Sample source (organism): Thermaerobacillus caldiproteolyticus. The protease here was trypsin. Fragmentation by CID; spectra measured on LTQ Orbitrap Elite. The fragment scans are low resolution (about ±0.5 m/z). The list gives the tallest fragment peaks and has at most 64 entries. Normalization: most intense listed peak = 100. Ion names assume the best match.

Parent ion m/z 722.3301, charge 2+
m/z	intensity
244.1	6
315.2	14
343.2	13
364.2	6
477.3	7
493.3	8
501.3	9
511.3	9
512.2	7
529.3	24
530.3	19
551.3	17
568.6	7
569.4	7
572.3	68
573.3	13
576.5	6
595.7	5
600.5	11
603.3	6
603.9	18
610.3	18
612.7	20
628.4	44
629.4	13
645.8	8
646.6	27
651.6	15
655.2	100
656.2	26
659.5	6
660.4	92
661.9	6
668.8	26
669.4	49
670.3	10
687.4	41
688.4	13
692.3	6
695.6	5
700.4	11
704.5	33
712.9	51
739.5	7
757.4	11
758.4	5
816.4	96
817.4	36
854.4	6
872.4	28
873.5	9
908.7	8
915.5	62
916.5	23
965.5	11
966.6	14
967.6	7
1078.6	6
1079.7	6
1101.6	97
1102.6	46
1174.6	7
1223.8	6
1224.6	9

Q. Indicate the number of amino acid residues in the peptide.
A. Residue count: 13.

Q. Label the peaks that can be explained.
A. 572.3 y5, 687.4 y6, 816.4 y7, 915.5 y8, 1101.6 y9, 551.3 y9^2+, 244.1 b3, 343.2 b4, 529.3 b5, 628.4 b6, 757.4 b7, 872.4 b8, 511.3 b5-18, 610.3 b6-18, 739.5 b7-18, 854.4 b8-18, 315.2 a4, 501.3 a5, 712.9 precursor-18^2+, 573.3 y5 M+1, 629.4 b6 M+1, 688.4 y6 M+1, 758.4 b7 M+1, 817.4 y7 M+1, 873.5 b8 M+1, 916.5 y8 M+1, 1102.6 y9 M+1

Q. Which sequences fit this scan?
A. GEGVWVEDPEGNR (confidence 99%)